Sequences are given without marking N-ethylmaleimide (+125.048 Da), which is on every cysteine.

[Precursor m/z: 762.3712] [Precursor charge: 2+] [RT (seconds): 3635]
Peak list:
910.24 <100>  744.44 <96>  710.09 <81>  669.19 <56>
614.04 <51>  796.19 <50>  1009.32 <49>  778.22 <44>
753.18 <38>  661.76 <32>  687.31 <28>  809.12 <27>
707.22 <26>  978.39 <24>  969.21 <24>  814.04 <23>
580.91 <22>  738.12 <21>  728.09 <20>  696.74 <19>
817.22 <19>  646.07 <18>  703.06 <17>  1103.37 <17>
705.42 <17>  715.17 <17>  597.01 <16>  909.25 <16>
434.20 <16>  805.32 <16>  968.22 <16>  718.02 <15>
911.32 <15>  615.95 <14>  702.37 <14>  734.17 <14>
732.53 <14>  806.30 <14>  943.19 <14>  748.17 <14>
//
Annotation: 434.20: y4; 580.91: y5; 710.09: y6; 809.12: y7; 910.24: y8; 1009.32: y9; 614.04: b6; 715.17: b7; 814.04: b8; 943.19: b9; 597.01: b6-NH3; 796.19: b8-H2O; 753.18: prec-H2O 2+; 911.32: y8 iso1
Sequences that fit:
1. SAQDLVTVEFSGDR (90%)
Monoisotopic mass: 1522.7264 Da | Precursor error: +1.0 ppm | Intensity explained: 45% | Bond coverage: 6 of 13 | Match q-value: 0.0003 | Measured neutral mass: 1522.728 Da

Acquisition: Digestion was done with trypsin. These are CID spectra acquired on Orbitrap Fusion Lumos. Fragment m/z values are accurate only to about 0.5.